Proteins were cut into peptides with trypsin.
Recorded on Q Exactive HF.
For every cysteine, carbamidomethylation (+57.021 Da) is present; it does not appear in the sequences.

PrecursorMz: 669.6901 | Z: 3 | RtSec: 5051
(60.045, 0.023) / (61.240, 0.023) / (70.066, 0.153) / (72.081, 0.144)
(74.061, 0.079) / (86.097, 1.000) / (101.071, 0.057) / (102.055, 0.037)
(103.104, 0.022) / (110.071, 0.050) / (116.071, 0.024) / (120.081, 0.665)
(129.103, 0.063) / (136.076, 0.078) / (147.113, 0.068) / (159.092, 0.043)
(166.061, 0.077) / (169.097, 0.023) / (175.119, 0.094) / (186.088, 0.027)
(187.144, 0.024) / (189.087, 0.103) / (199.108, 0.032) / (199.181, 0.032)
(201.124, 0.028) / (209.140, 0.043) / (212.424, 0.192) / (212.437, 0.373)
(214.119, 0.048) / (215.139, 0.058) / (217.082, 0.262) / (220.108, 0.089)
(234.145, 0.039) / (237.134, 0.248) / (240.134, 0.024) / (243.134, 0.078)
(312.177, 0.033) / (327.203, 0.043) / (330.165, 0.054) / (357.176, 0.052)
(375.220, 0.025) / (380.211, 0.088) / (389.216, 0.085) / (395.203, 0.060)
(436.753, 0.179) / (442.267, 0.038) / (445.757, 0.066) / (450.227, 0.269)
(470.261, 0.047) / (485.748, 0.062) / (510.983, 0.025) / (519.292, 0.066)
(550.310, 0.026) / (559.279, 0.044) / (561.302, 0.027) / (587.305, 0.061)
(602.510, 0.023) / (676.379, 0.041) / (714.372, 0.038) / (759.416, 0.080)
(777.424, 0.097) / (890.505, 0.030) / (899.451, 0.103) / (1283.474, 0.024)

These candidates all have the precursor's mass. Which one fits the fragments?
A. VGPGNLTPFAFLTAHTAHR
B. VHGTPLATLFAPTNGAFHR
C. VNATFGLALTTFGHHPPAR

VHGTPLATLFAPTNGAFHR, option B. The b and y ions that match come to 2 for A, 15 for B and 3 for C.

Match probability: 0.99
Identified fragments: {"Imm-P": 70.066, "Imm-V": 72.081, "Imm-T": 74.061, "Imm-L/I": 86.097, "Imm-H": 110.071, "Imm-F": 120.081, "internal-AP": 169.097, "y(1)": 175.119, "internal-TL-CO": 187.144, "internal-TP": 199.108, "a(2)": 209.140, "internal-TL": 215.139, "b(2)": 237.134, "y(2)": 312.177, "b(8)-H2O++": 380.211, "b(8)++": 389.216, "b(4)": 395.203, "b(9)-H2O++": 436.753, "b(9)++": 445.757, "y(8)++": 450.227, "y(9)++": 485.748, "b(10)++": 519.292, "y(10)++": 559.279, "y(5)": 587.305, "b(7)": 676.379, "b(8)-H2O": 759.416, "b(8)": 777.424, "b(9)": 890.505, "y(8)": 899.451}